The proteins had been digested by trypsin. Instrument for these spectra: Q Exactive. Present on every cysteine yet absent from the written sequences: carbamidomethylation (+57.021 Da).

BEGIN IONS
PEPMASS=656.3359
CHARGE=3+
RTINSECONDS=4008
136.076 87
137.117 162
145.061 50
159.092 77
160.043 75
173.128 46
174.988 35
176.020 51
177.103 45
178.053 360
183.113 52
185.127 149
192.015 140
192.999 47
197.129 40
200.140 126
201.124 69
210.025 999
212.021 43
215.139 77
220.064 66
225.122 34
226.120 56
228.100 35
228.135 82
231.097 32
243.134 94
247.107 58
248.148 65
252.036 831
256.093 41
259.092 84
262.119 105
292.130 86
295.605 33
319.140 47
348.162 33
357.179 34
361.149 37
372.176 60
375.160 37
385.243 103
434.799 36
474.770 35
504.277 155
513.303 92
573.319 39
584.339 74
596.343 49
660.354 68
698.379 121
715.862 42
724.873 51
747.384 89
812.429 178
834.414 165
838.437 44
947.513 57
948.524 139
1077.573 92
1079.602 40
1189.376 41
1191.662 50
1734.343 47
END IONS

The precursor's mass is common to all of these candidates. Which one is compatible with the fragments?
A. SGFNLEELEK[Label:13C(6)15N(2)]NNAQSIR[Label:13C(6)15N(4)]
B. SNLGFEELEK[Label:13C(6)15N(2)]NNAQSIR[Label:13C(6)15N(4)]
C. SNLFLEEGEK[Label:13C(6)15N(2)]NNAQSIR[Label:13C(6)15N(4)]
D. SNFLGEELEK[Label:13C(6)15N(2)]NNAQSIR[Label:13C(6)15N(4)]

Option A. How many b and y ions does each candidate match? 14 for A, 11 for B, 9 for C and 11 for D.

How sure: 0.99
What each peak is: 185.127 (y1); 385.243 (y3); 513.303 (y4); 584.339 (y5); 698.379 (y6); 812.429 (y7); 948.524 (y8); 474.770 (y8(2+)); 1077.573 (y9); 660.354 (y11(2+)); 724.873 (y12(2+)); 838.437 (y14(2+)); 145.061 (b2); 292.130 (b3); 248.148 (y4-18(2+)); 715.862 (y12-18(2+)); 319.140 (int. GFN); 357.179 (int. NLE); 372.176 (int. LEE)